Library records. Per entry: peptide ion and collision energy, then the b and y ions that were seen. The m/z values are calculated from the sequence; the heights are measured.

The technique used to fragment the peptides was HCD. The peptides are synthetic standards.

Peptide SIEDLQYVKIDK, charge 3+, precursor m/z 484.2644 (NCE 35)
147.113(42%) <y1>, 201.123(100%) <b2>, 262.140(53%) <y2>, 330.166(4%) <b3>, 375.224(39%) <y3>, 383.229(5%) <y6++>, 445.193(4%) <b4>, 447.258(13%) <y7++>
503.319(55%) <y4>, 503.800(28%) <y8++>, 558.277(1%) <b5>, 561.314(21%) <y9++>, 602.387(42%) <y5>, 625.835(36%) <y10++>, 765.451(80%) <y6>, 893.509(28%) <y7>
1006.593(8%) <y8>, 1121.620(3%) <y9>

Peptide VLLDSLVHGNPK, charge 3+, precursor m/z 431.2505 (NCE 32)
147.113(100%) <y1>, 213.160(42%) <b2>, 244.166(97%) <y2>, 326.182(15%) <y6++>, 358.208(48%) <y3>, 415.230(46%) <y4>, 426.240(28%) <y8++>, 483.754(52%) <y9++>
540.296(45%) <y10++>, 552.289(88%) <y5>, 651.357(72%) <y6>, 764.441(20%) <y7>, 851.473(21%) <y8>, 966.500(47%) <y9>

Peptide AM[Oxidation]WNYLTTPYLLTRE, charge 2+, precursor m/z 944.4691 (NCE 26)
148.060(8%) <y1>, 219.080(25%) <b2>, 405.159(10%) <b3>, 405.209(21%) <y3>, 518.293(19%) <y4>, 519.202(14%) <b4>, 682.265(29%) <b5>, 795.349(20%) <b6>
891.493(100%) <y7>, 992.541(57%) <y8>, 997.445(13%) <b8>, 1093.589(98%) <y9>, 1206.673(78%) <y10>, 1369.736(35%) <y11>, 1483.779(23%) <y12>, 1669.858(15%) <y13>

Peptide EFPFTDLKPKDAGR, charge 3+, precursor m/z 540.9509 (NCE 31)
175.119(3%) <y1>, 232.140(1%) <y2>, 273.653(1%) <y5++>, 277.118(8%) <b2>, 303.178(13%) <y3>, 322.180(13%) <y6++>, 386.227(4%) <y7++>, 418.204(4%) <y4>
442.769(21%) <y8++>, 489.750(1%) <b8++>, 500.283(9%) <y9++>, 546.299(6%) <y5>, 550.807(51%) <y10++>, 602.324(1%) <b10++>, 624.341(51%) <y11++>, 643.352(39%) <y6>
672.867(100%) <y12++>, 746.401(1%) <y13++>, 771.447(6%) <y7>, 884.531(3%) <y8>, 999.558(2%) <y9>, 1100.606(2%) <y10>, 1247.674(1%) <y11>

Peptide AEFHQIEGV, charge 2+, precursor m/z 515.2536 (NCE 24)
118.086(24%) <y1>, 175.108(79%) <y2>, 201.087(12%) <b2>, 304.150(11%) <y3>, 307.140(1%) <b5++>, 348.155(1%) <b3>, 363.682(2%) <b6++>, 417.234(1%) <y4>
428.203(11%) <b7++>, 456.714(11%) <b8++>, 479.735(1%) <y8++>, 485.214(5%) <b4>, 545.293(1%) <y5>, 613.273(22%) <b5>, 682.352(3%) <y6>, 726.357(52%) <b6>
829.420(12%) <y7>, 855.400(100%) <b7>, 912.421(39%) <b8>, 958.463(1%) <y8>